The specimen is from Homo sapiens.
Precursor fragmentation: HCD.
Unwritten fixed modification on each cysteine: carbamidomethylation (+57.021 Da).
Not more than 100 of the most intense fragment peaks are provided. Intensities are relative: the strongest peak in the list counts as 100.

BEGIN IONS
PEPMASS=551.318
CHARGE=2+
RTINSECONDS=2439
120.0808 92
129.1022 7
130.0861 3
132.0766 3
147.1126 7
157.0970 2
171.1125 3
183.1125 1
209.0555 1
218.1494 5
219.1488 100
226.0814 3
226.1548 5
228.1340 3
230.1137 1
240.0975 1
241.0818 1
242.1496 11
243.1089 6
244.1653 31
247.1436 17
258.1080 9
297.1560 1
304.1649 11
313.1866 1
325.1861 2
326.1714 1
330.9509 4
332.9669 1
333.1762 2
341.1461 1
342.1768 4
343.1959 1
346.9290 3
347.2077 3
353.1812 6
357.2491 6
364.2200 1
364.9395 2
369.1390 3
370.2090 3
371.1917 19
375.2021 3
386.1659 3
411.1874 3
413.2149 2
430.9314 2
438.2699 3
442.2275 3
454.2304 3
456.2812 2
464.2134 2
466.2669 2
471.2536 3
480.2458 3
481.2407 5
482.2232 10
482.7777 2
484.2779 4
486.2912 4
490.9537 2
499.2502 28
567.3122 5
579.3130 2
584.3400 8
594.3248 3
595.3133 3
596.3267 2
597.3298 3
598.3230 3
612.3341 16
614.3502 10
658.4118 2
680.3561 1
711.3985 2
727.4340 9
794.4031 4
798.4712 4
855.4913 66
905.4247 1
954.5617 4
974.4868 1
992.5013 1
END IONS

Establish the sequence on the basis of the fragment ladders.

The precursor at m/z 551.318, charge 2+, has a neutral mass of 1100.621 Da.

y-ion series, C-terminus onward, starting at 19.018 (water plus a proton):
y1 147.1126: +128.0948 = K
y2 244.1653: +97.0527 = P
y3 357.2491: +113.0838 = L/I
y4 486.2912: +129.0421 = E
y5 614.3502: +128.0590 = Q
y6 727.4340: +113.0838 = L/I
y7 798.4712: +71.0372 = A
y8 855.4913: +57.0201 = G
y9 954.5617: +99.0704 = V
The last y ion falls 147.07 short of MH+, which corresponds to F

The b series is read from the N-terminus and starts from a proton (1.007):
b2 247.1436: +246.1363 = a gap, perhaps F + V
b3 304.1649: +57.0213 = G
b4 375.2021: +71.0372 = A

Match = FVGAIQEIPK, mass (calc.) = 1100.623 Da. The masses do not tell L from I, so that choice is not read from the ladders.

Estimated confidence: 99%
Fragment ions: 147.11 y1; 244.17 y2; 357.25 y3; 486.29 y4; 614.35 y5; 727.43 y6; 364.22 y6++; 798.47 y7; 855.49 y8; 954.56 y9; 247.14 b2; 304.16 b3; 375.20 b4; 129.10 y1-H2O; 130.09 y1-NH3; 226.15 y2-H2O; 219.15 a2; 347.21 a4; 157.10 VG internal; 228.13 VGA internal; 230.11 QE-CO internal; 240.10 QE-H2O internal; 242.15 IQ internal; 258.11 QE internal; 313.19 AIQ internal; 353.18 IQE-H2O internal; 370.21 GAIQ internal; 371.19 IQE internal; 442.23 AIQE internal; 484.28 IQEI internal; 120.08 imm. F